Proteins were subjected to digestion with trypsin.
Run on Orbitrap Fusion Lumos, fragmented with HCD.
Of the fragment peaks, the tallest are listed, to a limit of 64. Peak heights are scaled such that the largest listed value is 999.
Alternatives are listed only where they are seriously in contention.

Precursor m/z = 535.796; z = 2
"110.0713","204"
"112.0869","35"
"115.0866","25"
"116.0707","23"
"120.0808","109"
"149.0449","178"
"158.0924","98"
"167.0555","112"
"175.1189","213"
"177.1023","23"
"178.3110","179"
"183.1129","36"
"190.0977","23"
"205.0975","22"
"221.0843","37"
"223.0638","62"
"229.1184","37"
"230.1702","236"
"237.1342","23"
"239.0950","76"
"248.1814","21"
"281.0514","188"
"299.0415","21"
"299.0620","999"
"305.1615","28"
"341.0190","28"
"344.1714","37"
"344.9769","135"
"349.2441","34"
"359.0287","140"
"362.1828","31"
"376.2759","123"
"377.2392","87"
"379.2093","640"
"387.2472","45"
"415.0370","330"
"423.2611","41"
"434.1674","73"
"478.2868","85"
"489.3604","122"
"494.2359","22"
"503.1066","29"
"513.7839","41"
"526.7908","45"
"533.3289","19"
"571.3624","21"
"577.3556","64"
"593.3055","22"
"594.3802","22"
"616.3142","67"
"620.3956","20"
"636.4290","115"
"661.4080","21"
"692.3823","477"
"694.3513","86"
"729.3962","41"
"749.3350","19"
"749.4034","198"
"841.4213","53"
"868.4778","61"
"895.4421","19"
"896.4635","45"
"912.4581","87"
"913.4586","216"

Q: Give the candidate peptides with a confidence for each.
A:
#1 [TMT6plex]-FTVN[Deamidated]GFR (near certain)

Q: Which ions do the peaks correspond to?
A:
mz,ion
175.1189,y1
379.2093,y3
494.2359,y4
593.3055,y5
694.3513,y6
377.2392,b1
478.2868,b2
577.3556,b3
692.3823,b4
749.4034,b5
158.0924,y1-17
305.1615,y2-17
362.1828,y3-17
349.2441,a1
526.7908,p-18^2+
112.0869,imm(R-17)
120.0808,imm(F)
230.1702,intact tag

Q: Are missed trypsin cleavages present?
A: Count: 0.